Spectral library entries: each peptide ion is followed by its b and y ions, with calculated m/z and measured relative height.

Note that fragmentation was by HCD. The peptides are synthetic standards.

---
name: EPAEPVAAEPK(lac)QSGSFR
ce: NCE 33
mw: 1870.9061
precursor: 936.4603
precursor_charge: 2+
masses: [175.12, 227.10, 298.14, 427.18, 978.50, 1107.54, 1178.58, 1249.62, 1348.69, 1445.74]
heights: [517, 94, 158, 129, 822, 169, 647, 629, 136, 999]
assignment: ["y1", "b2", "b3", "b4", "y8", "y9", "y10", "y11", "y12", "y13"]

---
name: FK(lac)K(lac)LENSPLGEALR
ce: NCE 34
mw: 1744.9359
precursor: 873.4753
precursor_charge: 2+
masses: [175.12, 288.20, 348.19, 359.24, 488.28, 545.30, 548.31, 658.39, 661.39, 755.44, 790.43, 842.47, 956.52, 991.51, 1085.56, 1198.64, 1398.76]
heights: [278, 60, 556, 174, 31, 130, 619, 31, 68, 498, 15, 339, 538, 25, 781, 999, 870]
assignment: ["y1", "y2", "b2", "y3", "y4", "y5", "b3", "y6", "b4", "y7", "b5", "y8", "y9", "b7", "y10", "y11", "y12"]

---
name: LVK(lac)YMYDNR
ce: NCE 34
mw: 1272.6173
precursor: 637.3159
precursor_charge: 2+
masses: [175.12, 213.16, 289.16, 404.19, 413.28, 531.24, 567.25, 698.29, 861.36, 1061.47, 1160.54]
heights: [328, 120, 606, 66, 181, 44, 214, 508, 999, 819, 109]
assignment: ["y1", "b2", "y2", "y3", "b3", "y7^2+", "y4", "y5", "y6", "y7", "y8"]

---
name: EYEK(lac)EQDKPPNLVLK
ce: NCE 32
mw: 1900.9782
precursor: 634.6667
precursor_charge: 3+
masses: [147.11, 260.20, 293.11, 359.27, 390.75, 454.80, 472.35, 512.31, 576.34, 586.39, 622.27, 640.86, 683.45, 715.83, 740.92, 751.31, 780.50, 805.44, 878.44, 886.98, 908.59, 1023.62, 1151.68, 1280.72, 1480.84]
heights: [737, 482, 160, 73, 248, 194, 39, 110, 252, 18, 8, 334, 251, 51, 658, 40, 999, 697, 16, 82, 114, 59, 31, 20, 8]
assignment: ["y1", "y2", "b2", "y3", "y7^2+", "y8^2+", "y4", "y9^2+", "y10^2+", "y5", "b4", "y11^2+", "y6", "b11^2+", "y12^2+", "b5", "y7", "y13^2+", "b14^2+", "y14^2+", "y8", "y9", "y10", "y11", "y12"]

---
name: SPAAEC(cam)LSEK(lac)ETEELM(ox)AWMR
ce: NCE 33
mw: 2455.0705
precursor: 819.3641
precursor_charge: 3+
masses: [175.12, 185.09, 256.13, 306.16, 327.17, 456.21, 492.24, 563.28, 710.31, 823.40, 952.44, 1081.48, 1145.51, 1182.53]
heights: [999, 264, 278, 712, 306, 218, 487, 522, 390, 282, 599, 314, 258, 305]
assignment: ["y1", "b2", "b3", "y2", "b4", "b5", "y3", "y4", "y5", "y6", "y7", "y8", "b10", "y9"]

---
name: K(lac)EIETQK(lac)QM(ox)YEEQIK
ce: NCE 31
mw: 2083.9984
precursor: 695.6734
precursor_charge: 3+
masses: [147.11, 259.15, 260.20, 330.17, 388.26, 401.20, 443.25, 478.72, 501.26, 517.30, 542.75, 572.29, 646.34, 673.34, 801.40, 809.40, 913.41, 956.44, 1084.50, 1129.57, 1439.67]
heights: [999, 69, 250, 837, 258, 239, 417, 257, 503, 97, 55, 189, 450, 28, 648, 474, 330, 470, 31, 25, 77]
assignment: ["y1", "y4^2+", "y2", "b2", "y3", "b6^2+", "b3", "y7^2+", "b7^2+", "y4", "y8^2+", "b4", "y5", "b5", "b6", "y6", "b13^2+", "y7", "y8", "b8", "b10"]

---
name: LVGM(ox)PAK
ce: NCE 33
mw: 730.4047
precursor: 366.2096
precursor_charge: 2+
masses: [147.11, 213.16, 218.15, 270.18, 315.20, 519.26, 618.33]
heights: [239, 85, 110, 43, 999, 251, 112]
assignment: ["y1", "b2", "y2", "b3", "y3", "y5", "y6"]

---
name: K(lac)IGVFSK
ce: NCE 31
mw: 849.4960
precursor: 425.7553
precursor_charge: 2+
masses: [147.11, 234.14, 314.21, 371.23, 381.21, 470.30, 480.28, 537.30, 617.37, 650.39]
heights: [218, 276, 83, 50, 209, 50, 29, 999, 7, 190]
assignment: ["y1", "y2", "b2", "b3", "y3", "b4", "y4", "y5", "b5", "y6"]

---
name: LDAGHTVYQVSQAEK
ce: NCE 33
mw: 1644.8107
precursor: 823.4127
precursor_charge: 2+
masses: [147.11, 229.12, 276.16, 347.19, 475.25, 493.24, 494.24, 562.28, 595.28, 645.33, 650.32, 661.35, 694.35, 709.36, 789.41, 857.42, 952.47, 985.47, 1051.54, 1084.54, 1152.59, 1299.63]
heights: [601, 206, 291, 687, 283, 166, 642, 999, 575, 131, 122, 295, 400, 237, 329, 309, 940, 450, 679, 329, 962, 139]
assignment: ["y1", "b2", "y2", "y3", "y4", "b9^2+", "b5", "y5", "b6", "y11^2+", "b12^2+", "y6", "b7", "y13^2+", "y7", "b8", "y8", "b9", "y9", "b10", "y10", "b12"]

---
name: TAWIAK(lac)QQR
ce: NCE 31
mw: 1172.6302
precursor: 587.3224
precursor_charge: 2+
masses: [173.09, 175.12, 303.18, 351.70, 359.17, 408.24, 431.24, 436.24, 472.26, 501.28, 536.80, 543.29, 631.35, 702.39, 743.41, 815.47, 871.47, 999.53, 1001.55, 1072.59]
heights: [258, 230, 63, 8, 304, 22, 152, 7, 42, 64, 9, 40, 242, 999, 1, 548, 9, 2, 220, 10]
assignment: ["b2", "y1", "y2", "y5^2+", "b3", "y6^2+", "y3", "b7^2+", "b4", "y7^2+", "y8^2+", "b5", "y4", "y5", "b6", "y6", "b7", "b8", "y7", "y8"]

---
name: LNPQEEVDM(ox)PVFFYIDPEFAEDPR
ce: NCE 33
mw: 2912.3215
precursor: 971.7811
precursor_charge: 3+
masses: [175.12, 228.13, 272.17, 387.20, 480.72, 516.24, 582.29, 587.28, 711.33, 734.35, 810.40, 863.39, 925.43, 960.44, 1075.47, 1188.55, 1351.62, 1498.68, 1645.75]
heights: [58, 37, 999, 22, 20, 16, 22, 47, 22, 65, 38, 28, 82, 516, 215, 128, 83, 28, 11]
assignment: ["y1", "b2", "y2", "y3", "y8^2+", "y4", "b5", "y5", "b6", "y6", "b7", "y7", "b8", "y8", "y9", "y10", "y11", "y12", "y13"]